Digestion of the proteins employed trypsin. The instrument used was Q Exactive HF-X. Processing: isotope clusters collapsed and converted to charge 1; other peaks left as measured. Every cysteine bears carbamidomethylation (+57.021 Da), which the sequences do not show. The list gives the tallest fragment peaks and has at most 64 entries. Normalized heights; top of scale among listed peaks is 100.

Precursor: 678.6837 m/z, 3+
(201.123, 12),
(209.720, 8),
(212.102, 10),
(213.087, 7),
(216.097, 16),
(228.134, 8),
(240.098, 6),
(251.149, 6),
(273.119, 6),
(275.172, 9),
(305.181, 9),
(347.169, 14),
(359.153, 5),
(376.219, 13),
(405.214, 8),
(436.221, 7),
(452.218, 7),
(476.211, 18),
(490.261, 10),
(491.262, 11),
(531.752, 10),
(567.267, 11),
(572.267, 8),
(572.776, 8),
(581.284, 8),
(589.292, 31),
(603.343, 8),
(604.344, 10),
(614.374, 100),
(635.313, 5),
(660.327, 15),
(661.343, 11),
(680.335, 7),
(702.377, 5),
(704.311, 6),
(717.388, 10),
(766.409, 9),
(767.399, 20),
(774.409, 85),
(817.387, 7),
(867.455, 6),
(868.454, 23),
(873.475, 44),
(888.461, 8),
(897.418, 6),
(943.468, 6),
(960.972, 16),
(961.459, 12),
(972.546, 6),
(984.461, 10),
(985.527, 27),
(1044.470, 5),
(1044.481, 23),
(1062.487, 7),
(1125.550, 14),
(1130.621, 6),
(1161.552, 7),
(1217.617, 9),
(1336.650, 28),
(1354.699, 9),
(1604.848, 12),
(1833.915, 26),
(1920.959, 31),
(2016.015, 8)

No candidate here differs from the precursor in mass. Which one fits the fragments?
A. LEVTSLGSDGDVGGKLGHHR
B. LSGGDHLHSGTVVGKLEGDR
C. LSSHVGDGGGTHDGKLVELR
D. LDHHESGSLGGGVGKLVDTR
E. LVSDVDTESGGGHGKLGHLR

B - LSGGDHLHSGTVVGKLEGDR. b and y ions matched: 2 for A, 21 for B, 4 for C, 5 for D and 2 for E.

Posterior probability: 0.99
Labelled peaks: 201.123 is b2 | 251.149 is int. HL | 273.119 is y2-NH3 | 347.169 is y3 | 476.211 is y4 | 531.752 is b11^2 | 572.267 is y5-NH3 | 581.284 is b12^2 | 589.292 is y5 | 680.335 is b7 | 717.388 is y6 | 774.409 is y7 | 817.387 is b8 | 873.475 is y8 | 960.972 is y19^2 | 961.459 is b10 | 972.546 is y9 | 1044.481 is b11-H2O | 1062.487 is b11 | 1130.621 is y11 | 1161.552 is b12 | 1354.699 is y13 | 1604.848 is y15 | 1833.915 is y18 | 1920.959 is y19